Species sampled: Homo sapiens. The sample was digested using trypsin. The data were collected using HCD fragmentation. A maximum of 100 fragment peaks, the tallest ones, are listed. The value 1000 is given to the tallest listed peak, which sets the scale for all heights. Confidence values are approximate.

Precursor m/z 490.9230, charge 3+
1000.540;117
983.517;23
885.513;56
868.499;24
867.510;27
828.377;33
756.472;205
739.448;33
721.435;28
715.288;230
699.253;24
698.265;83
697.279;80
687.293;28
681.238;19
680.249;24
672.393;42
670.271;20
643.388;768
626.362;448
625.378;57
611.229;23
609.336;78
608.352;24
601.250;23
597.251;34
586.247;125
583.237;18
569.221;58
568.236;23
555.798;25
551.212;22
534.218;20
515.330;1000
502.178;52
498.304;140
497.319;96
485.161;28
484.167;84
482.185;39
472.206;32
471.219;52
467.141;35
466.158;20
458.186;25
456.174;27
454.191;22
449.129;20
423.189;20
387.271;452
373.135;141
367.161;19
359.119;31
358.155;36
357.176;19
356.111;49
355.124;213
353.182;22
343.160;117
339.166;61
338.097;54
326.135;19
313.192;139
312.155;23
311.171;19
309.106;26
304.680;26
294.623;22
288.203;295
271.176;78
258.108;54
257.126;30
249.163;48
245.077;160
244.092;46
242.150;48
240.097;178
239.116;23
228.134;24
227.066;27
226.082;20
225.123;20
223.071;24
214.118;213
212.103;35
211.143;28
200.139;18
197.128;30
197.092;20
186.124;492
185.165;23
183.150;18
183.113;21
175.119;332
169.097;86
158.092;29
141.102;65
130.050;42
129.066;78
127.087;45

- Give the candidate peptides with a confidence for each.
  NVEQDELQQVIR
Probability: 0.99

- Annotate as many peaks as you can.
  175.12 → y1
288.20 → y2
387.27 → y3
515.33 → y4
643.39 → y5
756.47 → y6
885.51 → y7
1000.54 → y8
214.12 → b2
343.16 → b3
471.22 → b4
586.25 → b5
715.29 → b6
828.38 → b7
158.09 → y1-NH3
271.18 → y2-NH3
497.32 → y4-H2O
498.30 → y4-NH3
626.36 → y5-NH3
739.45 → y6-NH3
867.51 → y7-H2O
983.52 → y8-NH3
555.80 → y9-H2O++
197.09 → b2-NH3
326.14 → b3-NH3
454.19 → b4-NH3
568.24 → b5-H2O
569.22 → b5-NH3
697.28 → b6-H2O
698.27 → b6-NH3
186.12 → a2
687.29 → a6
200.14 → int. QV-CO
227.07 → int. DE-H2O
228.13 → int. QV
240.10 → int. EQ-H2O
242.15 → int. LQ
244.09 → int. QD
245.08 → int. DE
257.13 → int. QQ
258.11 → int. EQ
339.17 → int. VEQ-H2O
355.12 → int. EQD-H2O
357.18 → int. VEQ
373.14 → int. EQD
472.21 → int. VEQD
502.18 → int. EQDE

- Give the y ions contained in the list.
  y1, y2, y3, y4, y5, y6, y7 and y8.